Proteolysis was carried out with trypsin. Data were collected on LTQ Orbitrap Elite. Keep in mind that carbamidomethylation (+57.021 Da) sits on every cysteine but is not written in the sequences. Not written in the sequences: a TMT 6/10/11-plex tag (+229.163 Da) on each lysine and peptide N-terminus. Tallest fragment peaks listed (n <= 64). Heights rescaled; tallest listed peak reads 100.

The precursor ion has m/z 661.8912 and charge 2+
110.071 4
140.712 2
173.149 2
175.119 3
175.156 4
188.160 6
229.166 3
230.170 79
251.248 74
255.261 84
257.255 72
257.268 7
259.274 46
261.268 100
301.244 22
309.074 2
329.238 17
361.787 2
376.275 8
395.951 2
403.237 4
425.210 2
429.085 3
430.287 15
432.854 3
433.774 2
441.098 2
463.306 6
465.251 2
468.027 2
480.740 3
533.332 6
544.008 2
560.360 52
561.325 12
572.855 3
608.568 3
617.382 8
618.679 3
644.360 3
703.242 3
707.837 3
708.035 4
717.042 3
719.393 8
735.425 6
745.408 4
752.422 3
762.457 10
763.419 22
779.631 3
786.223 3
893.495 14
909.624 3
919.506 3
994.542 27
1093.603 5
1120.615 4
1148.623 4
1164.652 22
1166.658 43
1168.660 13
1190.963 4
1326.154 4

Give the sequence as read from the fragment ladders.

The precursor at m/z 661.8912 with charge 2+ has a neutral mass of 1321.768 Da.

Reading the y ions from the C-terminus, with water plus a proton (19.018) as the start:
y1 376.275: +357.257 = K(+229.16)
y2 463.306: +87.031 = S
y3 560.360: +97.054 = P
y5 762.457: +202.097 = a gap that could be A + M, or T + T
y6 893.495: +131.038 = M
y7 994.542: +101.047 = T
How far from the last y ion to MH+? 328.23 = V with the terminal +229.16

The b series is read from the N-terminus and starts from a proton (1.007):
b1 329.238: +328.231 = V with the terminal +229.16
b2 430.287: +101.049 = T
b3 561.325: +131.038 = M
b5 763.419: +202.094 = a gap that could be A + M, or T + T
From the final b ion to the whole peptide (MH+ minus water): 541.35 = unidentified residues

Together the steps give VTM{202.094}PSK, with each open stretch written as its mass.

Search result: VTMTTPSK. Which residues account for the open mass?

The gap of 202.094 is TT, calculated 202.095.
Its calculated mass is 1321.768 Da, and the precursor gives 1321.768.

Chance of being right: 0.99
Ion assignments: y1 376.275, y2 463.306, y3 560.360, y5 762.457, y6 893.495, y7 994.542, b1 329.238, b2 430.287, b3 561.325, b5 763.419, b4-H2O 644.360, b5-H2O 745.408, a1 301.244, a3 533.332, a5 735.425, cleaved tag 230.170